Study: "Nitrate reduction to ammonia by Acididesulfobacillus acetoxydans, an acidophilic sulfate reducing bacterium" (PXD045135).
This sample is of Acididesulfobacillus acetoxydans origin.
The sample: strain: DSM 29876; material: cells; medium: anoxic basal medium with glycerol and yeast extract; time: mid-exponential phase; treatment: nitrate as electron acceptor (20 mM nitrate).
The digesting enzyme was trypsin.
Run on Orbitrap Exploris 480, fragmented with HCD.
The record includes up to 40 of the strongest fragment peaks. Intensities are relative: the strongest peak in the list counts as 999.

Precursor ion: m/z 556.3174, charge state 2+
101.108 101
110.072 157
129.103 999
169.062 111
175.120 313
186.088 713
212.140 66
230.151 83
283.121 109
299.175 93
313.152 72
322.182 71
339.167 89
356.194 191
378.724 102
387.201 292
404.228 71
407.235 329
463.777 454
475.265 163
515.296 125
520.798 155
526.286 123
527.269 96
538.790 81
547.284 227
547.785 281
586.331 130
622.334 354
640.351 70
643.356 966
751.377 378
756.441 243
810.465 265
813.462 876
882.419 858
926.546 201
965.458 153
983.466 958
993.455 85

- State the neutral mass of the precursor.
  1110.620 Da, i.e. (m/z − 1.00728) × 2.

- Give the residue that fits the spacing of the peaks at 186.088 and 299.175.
  The two peaks differ by 113.087; this matches leucine or isoleucine (L/I), residue mass 113.084.

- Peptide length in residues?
  11 residues in total.

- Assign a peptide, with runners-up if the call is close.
  ANLGLGAKPDR
Confidence: confident
Alternative assignments: -

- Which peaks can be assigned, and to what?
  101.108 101 imm(K)
110.072 157 ?
129.103 999 ?
169.062 111 b2-NH3
175.120 313 y1
186.088 713 b2
212.140 66 ?
230.151 83 ?
283.121 109 ?
299.175 93 b3
313.152 72 ?
322.182 71 y6++
339.167 89 b4-NH3
356.194 191 b4
378.724 102 y7++
387.201 292 y3
404.228 71 ?
407.235 329 y8++
463.777 454 y9++
475.265 163 ?
515.296 125 y4
520.798 155 y10++
526.286 123 ?
527.269 96 ?
538.790 81 ?
547.284 227 ?
547.785 281 ?
586.331 130 y5
622.334 354 ?
640.351 70 ?
643.356 966 y6
751.377 378 ?
756.441 243 y7
810.465 265 ?
813.462 876 y8
882.419 858 ?
926.546 201 y9
965.458 153 ?
983.466 958 ?
993.455 85 ?
Probable co-eluting peptide: KTMEFATQR [z=2] - b2 230.15, y3 404.23, y4 475.27, y5 622.33, y6 751.38, y7 882.42, y8 983.47